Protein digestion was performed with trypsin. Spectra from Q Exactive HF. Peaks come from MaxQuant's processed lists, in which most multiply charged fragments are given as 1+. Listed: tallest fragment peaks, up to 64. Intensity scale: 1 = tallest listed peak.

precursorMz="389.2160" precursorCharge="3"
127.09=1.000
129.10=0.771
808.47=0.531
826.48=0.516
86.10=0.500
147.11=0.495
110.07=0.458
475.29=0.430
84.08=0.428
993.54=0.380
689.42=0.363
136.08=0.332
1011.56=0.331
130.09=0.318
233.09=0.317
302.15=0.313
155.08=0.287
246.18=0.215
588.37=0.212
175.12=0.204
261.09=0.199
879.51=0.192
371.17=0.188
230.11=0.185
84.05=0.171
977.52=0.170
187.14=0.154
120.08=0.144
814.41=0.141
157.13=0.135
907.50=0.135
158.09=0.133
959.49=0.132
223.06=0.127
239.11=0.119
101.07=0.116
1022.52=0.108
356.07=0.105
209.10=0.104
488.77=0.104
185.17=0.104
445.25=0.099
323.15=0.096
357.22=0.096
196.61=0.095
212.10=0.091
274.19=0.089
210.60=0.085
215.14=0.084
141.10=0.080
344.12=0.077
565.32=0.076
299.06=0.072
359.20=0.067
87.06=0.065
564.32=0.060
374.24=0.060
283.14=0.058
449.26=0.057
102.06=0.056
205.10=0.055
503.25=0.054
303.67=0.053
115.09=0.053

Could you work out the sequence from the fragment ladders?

The precursor ion at m/z 389.2160 carries charge 3+, so its neutral mass is 1164.626 Da.

y ions read from the C-terminal end; the starting point is water plus a proton (19.018):
y1 147.11: +128.09 = K
y2 246.18: +99.07 = V
y3 374.24: +128.06 = Q
y4 475.29: +101.05 = T
y5 588.37: +113.08 = L/I
y6 689.42: +101.05 = T
y7 826.48: +137.06 = H
y9 1011.56: +185.08 = a gap that fits A + N, or G + Q (order open)
Interval from the last y ion to the full peptide (MH+): 154.07 = a gap that fits G + P (order open)

Partial sequence: [154.07 Da][185.08 Da]HTLTQVK. Leu and Ile weigh the same, so both are written L.

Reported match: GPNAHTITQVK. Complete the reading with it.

154.07 = GP (calculated 154.074)
185.08 = NA (calculated 185.080)
Peptide mass: 1164.625 Da (calculated).

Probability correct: 99%
Ion assignments:
imm Q-NH3	84.05
imm K-NH3	84.08
imm L/I	86.10
imm N	87.06
imm Q	101.07
imm H	110.07
a2	127.09
y1-H2O	129.10
y1-NH3	130.09
y1	147.11
b2	155.08
int(TI-CO)	187.14
int(AH)	209.10
int(PN)	212.10
int(TI)	215.14
int(TQ)	230.11
b5++	239.11
y2	246.18
int(PNA)	283.14
int(NAH)	323.15
y3	374.24
y8++	449.26
y4	475.29
y5	588.37
y6	689.42
y7-H2O	808.47
y7	826.48
y8-H2O	879.51
y9-H2O	993.54
y9	1011.56